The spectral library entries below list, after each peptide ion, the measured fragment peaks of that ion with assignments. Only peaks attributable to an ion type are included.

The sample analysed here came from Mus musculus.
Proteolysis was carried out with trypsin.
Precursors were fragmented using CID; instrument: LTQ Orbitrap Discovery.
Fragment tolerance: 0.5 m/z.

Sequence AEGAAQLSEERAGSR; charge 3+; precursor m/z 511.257
173.05 5 a2
200.97 4 b2
329.01 4 b4
338.18 3 y6^2
446.26 14 y8^2
567.01 21 y10^2
602.53 33 y11^2
635.93 3 b13^2
637.87 3 y12^2
666.51 100 y13^2
730.99 4 y14^2
Assignment confidence: 99%

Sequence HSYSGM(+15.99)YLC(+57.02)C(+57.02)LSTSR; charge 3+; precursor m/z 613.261
262.25 12 y2
363.20 25 y3
421.65 24 b7^2
442.33 19 y7^2
450.25 41 y4
478.16 57 b8^2
498.77 7 y8^2
558.26 45 b9^2
580.58 17 y9^2
638.23 34 b10^2
653.96 8 y10^2
679.25 46 b6
685.86 8 b11-H2O^2
694.71 100 b11^2
723.36 26 y6
738.38 59 b12^2
779.88 16 b13-H2O^2
832.35 20 b14^2
842.37 76 b7
883.49 72 y7
Assignment confidence: 99%

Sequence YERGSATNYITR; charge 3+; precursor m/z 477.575
420.21 13 y7^2
440.24 14 b8^2
449.35 34 b3
552.28 18 y4
569.29 13 b10-H2O^2
578.41 100 b10^2
629.24 15 b11^2
Assignment confidence: 95%

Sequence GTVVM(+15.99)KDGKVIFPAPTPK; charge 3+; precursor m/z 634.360
244.17 22 y2
424.23 60 y12^3 or y4-H2O
485.26 22 y9^2
516.32 30 b10^2
572.91 70 b11^2
578.11 69 y11^2
610.41 23 y6
699.53 23 y13^2
747.27 84 b7
748.44 19 b7 13C
757.40 100 y7
758.37 37 y7 13C
773.15 44 y14^2
822.56 45 y15^2
829.51 37 b16^2
870.41 73 y8
969.49 34 y9
970.63 24 y9 13C
Assignment confidence: 99%